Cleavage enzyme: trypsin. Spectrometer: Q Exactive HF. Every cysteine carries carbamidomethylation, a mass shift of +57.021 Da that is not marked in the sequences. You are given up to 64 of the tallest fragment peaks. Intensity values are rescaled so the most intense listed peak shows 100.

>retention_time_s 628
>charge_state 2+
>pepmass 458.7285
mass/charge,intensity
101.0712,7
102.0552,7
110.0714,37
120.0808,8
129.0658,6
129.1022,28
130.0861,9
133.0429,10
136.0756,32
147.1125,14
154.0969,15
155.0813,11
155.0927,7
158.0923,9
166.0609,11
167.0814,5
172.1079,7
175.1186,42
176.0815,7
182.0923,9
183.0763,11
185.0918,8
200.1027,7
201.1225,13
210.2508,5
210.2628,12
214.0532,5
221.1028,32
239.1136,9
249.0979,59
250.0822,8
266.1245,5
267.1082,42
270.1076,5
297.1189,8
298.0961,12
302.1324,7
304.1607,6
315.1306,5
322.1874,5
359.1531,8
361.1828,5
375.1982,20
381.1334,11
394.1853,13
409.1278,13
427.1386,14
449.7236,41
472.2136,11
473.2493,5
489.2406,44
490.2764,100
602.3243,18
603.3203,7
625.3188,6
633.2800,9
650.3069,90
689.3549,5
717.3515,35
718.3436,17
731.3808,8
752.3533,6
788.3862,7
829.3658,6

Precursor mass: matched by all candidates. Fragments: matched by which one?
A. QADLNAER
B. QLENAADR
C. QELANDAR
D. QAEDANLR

A = QADLNAER. Ion types: b and y; matched: 9 for A, 3 for B, 3 for C and 4 for D.

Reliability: confident
Peak assignments:
m/z 489.2406: y(4)
m/z 175.1186: y(1)
m/z 449.7236: p-H2O^2
m/z 717.3515: y(6)
m/z 375.1982: y(3)
m/z 602.3243: y(5)
m/z 183.0763: b(2)-NH3
m/z 472.2136: y(4)-NH3
m/z 182.0923: b(2)-H2O
m/z 158.0923: y(1)-NH3
m/z 297.1189: b(3)-H2O
m/z 788.3862: y(7)
m/z 101.0712: a(1)
m/z 172.1079: a(2)
m/z 200.1027: b(2)
m/z 102.0552: imm(E)
m/z 304.1607: y(2)
m/z 315.1306: b(3)